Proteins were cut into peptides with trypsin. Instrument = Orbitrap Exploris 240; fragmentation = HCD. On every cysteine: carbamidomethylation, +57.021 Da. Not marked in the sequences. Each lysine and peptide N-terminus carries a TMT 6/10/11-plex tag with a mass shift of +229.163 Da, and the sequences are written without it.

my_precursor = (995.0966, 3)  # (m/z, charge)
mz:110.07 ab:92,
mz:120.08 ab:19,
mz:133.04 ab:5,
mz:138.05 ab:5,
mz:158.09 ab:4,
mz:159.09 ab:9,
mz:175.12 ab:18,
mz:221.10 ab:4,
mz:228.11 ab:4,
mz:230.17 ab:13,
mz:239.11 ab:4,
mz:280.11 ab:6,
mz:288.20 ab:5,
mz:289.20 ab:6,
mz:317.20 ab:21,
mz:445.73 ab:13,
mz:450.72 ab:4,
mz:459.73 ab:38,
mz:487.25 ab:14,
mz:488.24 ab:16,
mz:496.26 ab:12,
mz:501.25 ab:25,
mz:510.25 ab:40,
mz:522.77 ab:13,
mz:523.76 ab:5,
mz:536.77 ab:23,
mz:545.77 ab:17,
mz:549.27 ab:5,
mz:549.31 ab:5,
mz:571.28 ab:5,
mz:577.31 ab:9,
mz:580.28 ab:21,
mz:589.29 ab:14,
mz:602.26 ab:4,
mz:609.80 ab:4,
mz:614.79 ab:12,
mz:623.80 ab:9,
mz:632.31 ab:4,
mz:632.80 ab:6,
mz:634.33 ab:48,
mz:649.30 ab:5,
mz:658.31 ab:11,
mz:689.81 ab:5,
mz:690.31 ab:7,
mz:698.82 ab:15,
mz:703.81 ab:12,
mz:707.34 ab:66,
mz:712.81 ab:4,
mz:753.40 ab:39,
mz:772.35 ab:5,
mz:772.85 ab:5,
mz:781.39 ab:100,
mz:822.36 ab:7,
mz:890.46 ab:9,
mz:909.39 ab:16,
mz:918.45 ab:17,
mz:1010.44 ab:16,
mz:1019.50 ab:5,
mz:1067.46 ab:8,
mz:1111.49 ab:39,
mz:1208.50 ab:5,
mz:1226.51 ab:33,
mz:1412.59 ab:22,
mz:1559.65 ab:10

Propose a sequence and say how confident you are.
SPYGFHTASSCFWDTTSDGTCTIR (high, 99%)

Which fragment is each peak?
y1 at 175.12; y2 at 288.20; y4 at 549.27; y6 at 707.34; y7 at 822.36; y8 at 909.39; y9 at 1010.44; y10 at 1111.49; y11 at 1226.51; y12 at 1412.59; y13 at 1559.65; b1 at 317.20; b3 at 577.31; b4 at 634.33; b5 at 781.39; b6 at 918.45; b6²⁺ at 459.73; b7 at 1019.50; b7²⁺ at 510.25; b8²⁺ at 545.77; b9²⁺ at 589.29; b10²⁺ at 632.80; b11²⁺ at 712.81; y1-NH3 at 158.09; y5-H2O at 632.31; y6-NH3 at 690.31; y11-H2O at 1208.50; b6-H2O²⁺ at 450.72; b7-H2O²⁺ at 501.25; b8-H2O²⁺ at 536.77; b9-H2O²⁺ at 580.28; b10-H2O²⁺ at 623.80; b11-H2O²⁺ at 703.81; a1 at 289.20; a3 at 549.31; a5 at 753.40; a6 at 890.46; int HT-H2O at 221.10; int HT at 239.11; int PYGFH at 602.26; H immonium at 110.07; F immonium at 120.08; C(cam) immonium at 133.04; W immonium at 159.09; tag ion at 230.17